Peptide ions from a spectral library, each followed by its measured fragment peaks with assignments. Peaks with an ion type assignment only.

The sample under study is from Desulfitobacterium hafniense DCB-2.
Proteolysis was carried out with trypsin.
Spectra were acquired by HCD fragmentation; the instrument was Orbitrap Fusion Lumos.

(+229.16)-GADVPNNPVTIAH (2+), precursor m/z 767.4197
110.072 25 Imm-H
156.077 69 y1
169.134 12 internal VP-CO
184.109 2 internal PN-CO
187.145 4 internal TI-CO
197.129 6 internal VP
201.124 2 internal VT
209.104 11 y2-H2O
212.104 9 internal PN
215.140 2 internal TI
227.115 34 y2
230.171 7 whole tag
280.167 22 internal PVT-H2O
287.193 4 b1
298.177 11 internal PVT
311.173 1 internal VPN
326.147 21 internal PNN
330.236 3 a2
340.199 4 y3
358.231 4 b2
411.262 2 internal PVTI
423.201 1 internal PNNP
425.215 1 internal VPNN
441.247 5 y4
473.258 98 b3
482.299 1 internal PVTIA
522.270 2 internal PNNPV
544.332 6 a4
554.314 1 b4-H2O
572.327 100 b4
637.369 2 y6
669.380 5 b5
755.427 6 a6
783.422 32 b6
869.470 12 a7
879.454 2 b7-H2O
880.439 14 b7-NH3
897.465 85 b7
994.518 6 b8
1065.593 3 a9
1076.559 2 b9-NH3
1093.586 7 b9
1166.635 1 a10
1177.609 2 b10-NH3
1194.633 5 b10
1289.708 2 b11-H2O
Match confidence: 0.99

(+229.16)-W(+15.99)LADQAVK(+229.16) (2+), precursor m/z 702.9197
230.171 100 whole tag
376.278 37 y1
432.247 25 b1
475.347 10 y2
517.337 9 a2
545.332 12 b2
546.384 10 y3
616.371 12 b3
674.444 15 y4
693.918 6 precursor-H2O++
731.396 40 b4
789.474 11 y5
859.455 12 b5
860.509 14 y6
930.492 15 b6
973.592 14 y7
1029.565 6 b7
Match confidence: 0.90

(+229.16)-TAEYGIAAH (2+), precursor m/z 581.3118
110.072 47 Imm-H
136.076 9 Imm-Y
156.078 95 y1
209.104 9 y2-H2O
227.115 23 y2
230.171 17 whole tag
298.153 7 y3
303.225 3 a1
331.220 10 b1
374.263 3 a2
384.246 1 b2-H2O
402.257 11 b2
468.259 1 y5
503.306 9 a3
531.301 39 b3
666.369 8 a4
694.365 21 b4
723.391 3 a5
733.376 4 b5-H2O
751.386 100 b5
836.476 20 a6
846.459 1 b6-H2O
864.471 41 b6
907.513 3 a7
935.508 31 b7
978.550 2 a8
1006.545 9 b8
Match confidence: 0.99

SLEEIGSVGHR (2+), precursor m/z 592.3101
102.055 5 Imm-E
110.072 12 Imm-H
112.088 1 Imm-R-NH3
158.093 5 y1-NH3
167.093 4 internal GH-CO
173.129 100 a2
175.120 25 y1
195.088 7 internal GH
201.124 31 b2
215.140 6 internal LE-CO
225.124 1 internal LE-H2O
231.099 8 internal EE-CO
241.083 8 internal EE-H2O
243.135 5 internal LE
258.146 1 internal IGS
259.094 17 internal EE
294.158 1 internal VGH
295.153 6 y2-NH3
306.666 1 y6++
312.157 3 b3-H2O
312.179 3 y2
330.168 12 b3
352.174 11 y3-NH3
354.167 2 internal LEE-H2O
363.207 1 y7++
369.201 11 y3
372.178 2 internal LEE
381.190 1 internal SVGH
441.201 1 b4-H2O
451.243 3 y4-NH3
459.211 5 b4
468.270 7 y4
538.276 2 y5-NH3
555.302 10 y5
594.313 3 y6-H2O
595.297 5 y6-NH3
612.324 60 y6
707.397 1 y7-H2O
708.382 2 y7-NH3
725.408 33 y7
836.440 5 y8-H2O
837.427 2 y8-NH3
854.451 24 y8
965.483 6 y9-H2O
966.473 3 y9-NH3
983.493 29 y9
Match confidence: 0.99

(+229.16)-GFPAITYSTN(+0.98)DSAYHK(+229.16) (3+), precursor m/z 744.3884
110.072 26 Imm-H
120.081 4 Imm-F
136.076 66 Imm-Y
141.103 5 internal PA-CO
169.098 7 internal PA
171.077 4 internal ST-H2O
189.088 3 internal ST
197.129 5 internal IT-H2O
203.067 2 internal DS
215.140 3 internal IT
217.083 3 internal TN(+0.98)
223.109 2 internal YS-CO
230.171 46 whole tag
233.093 3 internal YS-H2O
237.124 14 internal TY-CO
251.104 4 internal YS
257.172 30 y2++
259.198 5 a1
265.119 5 internal TY
273.136 4 internal YH-CO
282.182 3 internal PAI
286.104 2 internal STN(+0.98)-H2O
287.193 19 b1
301.131 5 internal YH
304.115 3 internal STN(+0.98)
332.111 4 internal TN(+0.98)D
334.141 6 internal TYS-H2O
338.704 6 y3++
352.152 2 internal TYS
376.278 69 y1
406.267 27 a2
417.738 2 y5++
419.142 4 internal STN(+0.98)D
434.262 62 b2
495.329 3 y2-H2O
513.337 62 y2
531.316 7 b3
574.358 19 a4
602.353 100 b4
626.807 3 y9++
676.401 29 y3
687.442 20 a5
715.437 54 b5
747.438 12 y4
788.491 3 a6
798.474 24 b6-H2O
816.484 34 b6
834.470 12 y5
949.497 8 y6
951.553 4 a7
961.539 3 b7-H2O
962.540 4 b7-H2O isotope
979.548 8 b7
1048.571 4 b8-H2O
1064.523 9 y7
1066.579 5 b8
1165.570 6 y8
1252.604 7 y9
1397.680 3 b11
1398.686 4 b11 isotope
1415.668 3 y10
1416.674 3 y10 isotope
Match confidence: 0.99

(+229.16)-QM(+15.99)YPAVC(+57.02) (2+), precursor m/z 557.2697
133.044 21 Imm-C(cam)
136.076 27 Imm-Y
141.103 4 internal PA-CO
169.098 11 internal PA
179.049 100 y1
230.171 12 whole tag
261.125 1 internal YP
268.167 3 internal PAV
278.118 19 y2
330.236 9 a1
358.231 42 b1
441.268 23 b2-CH4SO
446.209 2 y4
505.267 67 b2
604.332 33 b3-CH4SO
640.335 23 a3
668.330 64 b3
701.385 8 b4-CH4SO
737.389 1 a4
765.383 9 b4
772.422 36 b5-CH4SO
808.425 21 a5
836.420 38 b5
871.491 5 b6-CH4SO
907.494 5 a6
935.488 3 b6
Match confidence: 0.99